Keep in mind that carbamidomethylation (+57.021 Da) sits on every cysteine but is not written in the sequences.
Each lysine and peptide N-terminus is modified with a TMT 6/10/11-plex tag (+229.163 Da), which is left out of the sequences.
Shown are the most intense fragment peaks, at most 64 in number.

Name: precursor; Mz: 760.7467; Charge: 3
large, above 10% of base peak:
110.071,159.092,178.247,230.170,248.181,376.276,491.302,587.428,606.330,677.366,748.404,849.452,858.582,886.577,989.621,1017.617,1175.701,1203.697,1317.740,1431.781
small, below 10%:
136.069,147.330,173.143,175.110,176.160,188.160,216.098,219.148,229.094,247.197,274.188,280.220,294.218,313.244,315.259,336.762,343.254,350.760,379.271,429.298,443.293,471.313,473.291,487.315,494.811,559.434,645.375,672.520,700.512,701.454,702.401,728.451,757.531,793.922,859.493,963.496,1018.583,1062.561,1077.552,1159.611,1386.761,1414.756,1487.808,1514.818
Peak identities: {"y1 +K": 376.276, "y2 +D": 491.302, "y3 +D": 606.330, "y4 +A": 677.366, "y5 +A": 748.404, "y6 +T": 849.452, "y7 +N": 963.496, "b1 +K": 587.428, "b1^2": 294.218, "b2 +L": 700.512, "b2^2": 350.760, "b3 +G": 757.531, "b3^2": 379.271, "b4 +E": 886.577, "b5 +M": 1017.617, "b6 +W": 1203.697, "b7 +N": 1317.740, "b8 +N": 1431.781, "y2-H2O": 473.291, "b8-NH3": 1414.756, "b9-H2O": 1514.818, "b10-NH3^2": 793.922, "a1": 559.434, "a2": 672.520, "a4": 858.582, "a5": 989.621, "a6": 1175.701, "int NT": 216.098, "int NN": 229.094, "imm. W": 159.092, "whole tag": 230.170}
Best hit: KLGEMWNNTAADDK [very high, 99%]
Theoretical neutral mass: 2279.2189 Da
Error: -0.3 ppm
Cleavages seen: 13 of 13
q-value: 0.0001
Measured neutral mass: 2279.218 Da
Residues the ladder does not order: none

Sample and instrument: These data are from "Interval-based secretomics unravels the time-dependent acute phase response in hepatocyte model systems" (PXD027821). Material from Homo sapiens was analysed. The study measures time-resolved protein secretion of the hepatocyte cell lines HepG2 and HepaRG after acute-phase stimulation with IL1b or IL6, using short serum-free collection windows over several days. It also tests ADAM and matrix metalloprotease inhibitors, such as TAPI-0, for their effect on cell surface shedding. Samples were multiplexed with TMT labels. Peptides were produced with trypsin as the protease. Instrument: Q Exactive.